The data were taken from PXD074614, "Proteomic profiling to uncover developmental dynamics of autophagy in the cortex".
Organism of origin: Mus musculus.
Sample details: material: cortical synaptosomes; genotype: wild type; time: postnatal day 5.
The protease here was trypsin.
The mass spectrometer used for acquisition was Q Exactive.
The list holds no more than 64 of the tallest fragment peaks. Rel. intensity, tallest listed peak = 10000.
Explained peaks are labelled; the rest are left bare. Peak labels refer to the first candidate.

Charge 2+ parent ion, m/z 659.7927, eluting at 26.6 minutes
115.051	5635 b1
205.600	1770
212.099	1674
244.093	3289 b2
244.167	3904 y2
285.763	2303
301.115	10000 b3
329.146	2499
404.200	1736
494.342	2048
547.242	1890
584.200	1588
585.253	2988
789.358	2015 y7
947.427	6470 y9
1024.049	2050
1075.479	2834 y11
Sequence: [Carbamyl]-AEGAGTEEEGTPK, 85%; or anything else, 15%
Molecular formula: C52H83N15O25; Monoisotopic mass: 1317.5685 Da; Error: +1.8 ppm; Share of listed intensity explained: 62%; Cleavages seen: 6 of 12; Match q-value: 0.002; Species: Mus musculus; Precursor neutral mass: 1317.571 Da; Stretches of unproven order: G5-T6, E7-T11, P12-K13